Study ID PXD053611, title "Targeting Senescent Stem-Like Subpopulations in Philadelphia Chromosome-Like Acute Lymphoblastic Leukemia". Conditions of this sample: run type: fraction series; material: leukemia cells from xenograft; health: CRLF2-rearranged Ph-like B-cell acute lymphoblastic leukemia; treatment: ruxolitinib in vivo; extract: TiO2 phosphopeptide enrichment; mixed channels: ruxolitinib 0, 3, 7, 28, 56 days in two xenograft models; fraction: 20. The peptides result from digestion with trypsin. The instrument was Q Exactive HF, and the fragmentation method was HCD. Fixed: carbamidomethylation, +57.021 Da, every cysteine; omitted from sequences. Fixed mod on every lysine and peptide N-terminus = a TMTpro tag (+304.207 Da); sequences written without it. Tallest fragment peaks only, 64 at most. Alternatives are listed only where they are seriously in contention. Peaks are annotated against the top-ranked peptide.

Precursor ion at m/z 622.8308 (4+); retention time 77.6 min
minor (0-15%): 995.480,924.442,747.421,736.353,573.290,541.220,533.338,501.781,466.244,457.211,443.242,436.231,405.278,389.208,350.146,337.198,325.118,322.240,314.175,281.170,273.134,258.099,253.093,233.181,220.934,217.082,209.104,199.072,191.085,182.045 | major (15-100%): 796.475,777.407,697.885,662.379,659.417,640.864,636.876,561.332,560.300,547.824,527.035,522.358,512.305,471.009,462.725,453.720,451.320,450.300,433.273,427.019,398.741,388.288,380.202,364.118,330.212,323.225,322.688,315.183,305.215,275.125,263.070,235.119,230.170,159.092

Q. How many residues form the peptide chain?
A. It has 17 residues.

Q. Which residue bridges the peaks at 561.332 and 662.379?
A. Observed 101.047, residue mass 101.048, matched to threonine (T).

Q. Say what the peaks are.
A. 159.092 [imm W]; 199.072 [int(TD-H2O)]; 209.104 [int(HA)]; 217.082 [int(TD)]; 263.070 [int(DM[+15.9949])]; 275.125 [int(HH)]; 305.215 [whole tag]; 330.212 [y3++]; 364.118 [int(TDM[+15.9949])]; 398.741 [y4++]; 405.278 [a1]; 433.273 [b1]; 451.320 [y1]; 512.305 [y7++]; 522.358 [y2]; 533.338 [a2]; 547.824 [y8++]; 561.332 [b2]; 640.864 [y9++]; 659.417 [y3]; 662.379 [b3]; 697.885 [y10++]; 747.421 [y11++]; 777.407 [b4]; 796.475 [y4]; 924.442 [b5]; 995.480 [b6]

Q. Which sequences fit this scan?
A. QQTDM[+15.9949]AVNWAGGLHHAK (high)

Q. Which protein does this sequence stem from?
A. Histone deacetylase 2 (Hdac2, P70288), residues 128 to 144.

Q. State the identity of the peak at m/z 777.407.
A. The m/z 777.407 peak is b4, meaning the first 4 residues (QQTD), charge 1+.

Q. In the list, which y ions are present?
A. y1, y2, y3, y4, y7, y8, y9, y10 and y11.

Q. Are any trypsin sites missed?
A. Zero missed sites.